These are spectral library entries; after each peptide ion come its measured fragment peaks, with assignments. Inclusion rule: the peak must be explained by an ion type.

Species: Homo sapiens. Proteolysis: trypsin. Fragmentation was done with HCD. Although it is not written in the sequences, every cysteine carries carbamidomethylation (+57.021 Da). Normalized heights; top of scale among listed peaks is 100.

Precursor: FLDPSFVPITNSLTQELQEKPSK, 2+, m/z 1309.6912
120.081	13	imm(F)
167.081	6	int PS-H2O
185.092	8	int PS
314.150	22	int PSF-H2O
331.197	26	y3
332.160	33	int PSF
376.186	11	b3
431.229	35	int PSFV
459.292	11	y4
689.328	14	b6-H2O
707.339	26	b6
716.393	7	y6
778.412	5	a7
788.398	10	b7-H2O
806.407	79	b7
829.478	7	y7
906.988	29	y16²⁺
956.521	9	y17²⁺
958.515	5	y8
1113.592	5	y20-NH3²⁺
1122.099	49	y20²⁺
1187.626	10	y10
1300.707	5	y11
1387.746	7	y12
1501.787	7	y13
1602.832	11	y14
1795.954	7	y16-NH3
1812.968	100	y16
1912.045	9	y17
Confidence: near certain

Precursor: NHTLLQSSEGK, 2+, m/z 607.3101
101.071	10	imm(Q)
110.071	47	imm(H)
129.102	53	y1-H2O
130.086	13	y1-NH3
147.113	32	y1
186.123	10	y2-H2O
204.134	41	y2
235.082	49	b2-NH3
252.109	100	b2
336.128	12	b3-NH3
353.154	15	b3
507.240	20	y5
550.295	10	y10²⁺
579.321	12	b5
598.305	27	precursor-H2O²⁺
598.798	65	precursor-NH3²⁺
635.297	12	y6
748.380	22	y7
861.465	26	y8
962.515	45	y9
Confidence: near certain

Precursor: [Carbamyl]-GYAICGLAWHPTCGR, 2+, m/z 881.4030
175.120	10	y1
264.097	38	b2
335.135	65	b3
448.221	12	b4
590.274	100	y5
665.281	14	b6
714.340	11	y12²⁺
727.333	53	y6
849.390	11	b8
913.407	38	y7
984.447	19	y8
1154.559	46	y10
1314.581	64	y11
Confidence: near certain

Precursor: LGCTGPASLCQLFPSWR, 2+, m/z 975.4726
120.081	14	imm(F)
133.043	9	imm(C(cam))
169.098	8	int PA
171.113	8	b2
173.129	10	int SL-CO
175.120	10	y1
201.123	8	int SL
331.144	5	b3
545.284	100	y4
692.351	32	y5
805.429	8	y6
966.466	5	precursor-H2O²⁺
1093.525	13	y8
1206.597	11	y9
1293.636	9	y10
1461.719	9	y12
1462.722	11	y12 13C
Confidence: near certain